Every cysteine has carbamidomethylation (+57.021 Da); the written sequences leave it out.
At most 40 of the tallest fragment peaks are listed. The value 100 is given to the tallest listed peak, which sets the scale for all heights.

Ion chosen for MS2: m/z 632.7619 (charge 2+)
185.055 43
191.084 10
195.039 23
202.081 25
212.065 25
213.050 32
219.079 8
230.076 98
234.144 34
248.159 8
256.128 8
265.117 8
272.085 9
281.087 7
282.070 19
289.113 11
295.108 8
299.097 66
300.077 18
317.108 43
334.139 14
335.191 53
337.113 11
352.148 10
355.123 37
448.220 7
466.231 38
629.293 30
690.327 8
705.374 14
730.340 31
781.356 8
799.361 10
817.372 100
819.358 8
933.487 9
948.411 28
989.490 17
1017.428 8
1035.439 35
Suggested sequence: DNSMSTYMTSK - 0.99
Intensity explained: 77%
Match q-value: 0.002
Observed mass: 1263.509 Da
Residues whose order the peaks leave open: D1-N2, S10-K11
Fragment assignments: 234.14 = y2, 335.19 = y3, 466.23 = y4, 629.29 = y5, 730.34 = y6, 817.37 = y7, 948.41 = y8, 1035.44 = y9, 230.08 = b2, 317.11 = b3, 448.22 = y4-H2O, 799.36 = y7-H2O, 1017.43 = y9-H2O, 212.07 = b2-H2O, 213.05 = b2-NH3, 299.10 = b3-H2O, 300.08 = b3-NH3, 202.08 = a2, 289.11 = a3, 191.08 = internal SM-CO, 219.08 = internal SM, 265.12 = internal TY, 295.11 = internal YM, 334.14 = internal STY-H2O, 352.15 = internal STY

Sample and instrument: Protease used: trypsin. These spectra were measured on Q Exactive.